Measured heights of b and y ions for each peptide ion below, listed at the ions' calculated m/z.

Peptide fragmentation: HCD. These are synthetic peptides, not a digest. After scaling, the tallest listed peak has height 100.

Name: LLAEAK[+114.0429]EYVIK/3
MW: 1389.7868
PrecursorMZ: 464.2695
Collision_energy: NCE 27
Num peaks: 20
147.113 39 y1
227.175 46 b2
260.197 32 y2
298.213 6 b3
359.265 14 y3
427.255 5 b4
447.258 9 y6^2
482.777 49 y7^2
498.292 2 b5
522.329 24 y4
547.298 13 y8^2
582.817 100 y9^2
639.359 41 y10^2
651.371 39 y5
869.473 1 b7
893.509 15 y6
964.546 31 y7
1093.589 7 y8
1131.604 4 b9
1164.626 2 y9

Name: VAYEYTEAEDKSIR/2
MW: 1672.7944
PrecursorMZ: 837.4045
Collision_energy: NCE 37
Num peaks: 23
171.113 33 b2
175.119 25 y1
288.203 6 y2
334.176 24 b3
375.235 17 y3
409.722 2 y7^2
463.219 10 b4
474.243 4 y8^2
503.330 100 y4
524.767 9 y9^2
606.299 6 y10^2
618.357 28 y5
670.820 4 y11^2
747.400 26 y6
752.352 3 y12^2
787.870 1 y13^2
818.437 66 y7
947.479 49 y8
1048.527 84 y9
1211.590 77 y10
1340.633 30 y11
1503.696 12 y12
1574.733 4 y13

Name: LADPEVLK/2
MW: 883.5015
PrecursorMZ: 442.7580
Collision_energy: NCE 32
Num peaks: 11
147.113 7 y1
185.128 29 b2
260.197 12 y2
293.184 5 y5^2
300.155 8 b3
359.265 13 y3
488.308 4 y4
585.361 100 y5
625.319 5 b6
700.388 32 y6
771.425 34 y7

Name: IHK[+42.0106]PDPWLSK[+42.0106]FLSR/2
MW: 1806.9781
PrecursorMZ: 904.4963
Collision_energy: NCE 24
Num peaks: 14
251.150 35 b2
262.151 3 y2
421.256 100 b3
522.303 3 y4
633.336 17 b5
779.441 35 y6
847.954 16 y13^2
892.525 3 y7
916.468 1 b7
1029.552 1 b8
1175.657 36 y9
1290.684 2 y10
1387.737 81 y11
1557.842 14 y12